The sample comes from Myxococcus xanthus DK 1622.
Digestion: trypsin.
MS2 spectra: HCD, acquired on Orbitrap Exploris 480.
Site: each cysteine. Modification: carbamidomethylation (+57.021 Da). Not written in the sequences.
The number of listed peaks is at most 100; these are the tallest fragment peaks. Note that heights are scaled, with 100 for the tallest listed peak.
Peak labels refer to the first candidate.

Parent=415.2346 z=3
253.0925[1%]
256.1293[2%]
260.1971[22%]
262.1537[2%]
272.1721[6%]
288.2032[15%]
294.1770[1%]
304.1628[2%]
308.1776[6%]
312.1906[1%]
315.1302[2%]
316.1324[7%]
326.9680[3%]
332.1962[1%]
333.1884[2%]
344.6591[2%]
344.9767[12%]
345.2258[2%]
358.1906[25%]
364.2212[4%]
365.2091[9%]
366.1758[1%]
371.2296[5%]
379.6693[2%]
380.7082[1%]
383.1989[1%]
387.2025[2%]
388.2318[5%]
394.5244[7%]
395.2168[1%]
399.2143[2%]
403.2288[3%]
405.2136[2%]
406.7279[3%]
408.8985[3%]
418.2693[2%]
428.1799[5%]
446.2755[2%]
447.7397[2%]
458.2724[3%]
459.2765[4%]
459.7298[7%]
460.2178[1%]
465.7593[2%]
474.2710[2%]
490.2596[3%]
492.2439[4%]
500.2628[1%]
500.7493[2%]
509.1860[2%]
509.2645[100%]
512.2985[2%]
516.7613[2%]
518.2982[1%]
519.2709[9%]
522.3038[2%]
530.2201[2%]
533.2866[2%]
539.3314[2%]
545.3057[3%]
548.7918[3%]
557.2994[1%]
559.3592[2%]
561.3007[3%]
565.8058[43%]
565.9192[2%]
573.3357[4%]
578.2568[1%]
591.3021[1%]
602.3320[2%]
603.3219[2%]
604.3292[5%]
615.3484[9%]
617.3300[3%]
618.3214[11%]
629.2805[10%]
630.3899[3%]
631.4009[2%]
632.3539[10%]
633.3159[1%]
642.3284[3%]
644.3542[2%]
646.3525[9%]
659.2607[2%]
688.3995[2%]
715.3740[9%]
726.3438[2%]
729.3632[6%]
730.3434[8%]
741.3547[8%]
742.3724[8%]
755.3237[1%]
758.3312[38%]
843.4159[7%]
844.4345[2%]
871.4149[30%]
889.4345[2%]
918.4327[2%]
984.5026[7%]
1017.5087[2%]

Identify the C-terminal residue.
The residue is lysine (K).

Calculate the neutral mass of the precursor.
The neutral mass is 1242.682 Da, from (m/z − 1.00728) × 3.

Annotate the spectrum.
260.1971: y2 | 633.3159: y5 | 459.7298: y7^2+ | 509.2645: y8^2+ | 565.8058: y9^2+ | 984.5026: b8 | 371.2296: y3-H2O | 500.2628: y8-H2O^2+ | 500.7493: y8-NH3^2+ | 530.2201: internal ERED

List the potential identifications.
LIVEREDEIK (prob. 0.98)
Another precursor seems to contribute: ALTAEGIR, 2+, precursor 415.74. Ions: 288.2032: y2 | 345.2258: y3 | 474.2710: y4 | 545.3057: y5 | 646.3525: y6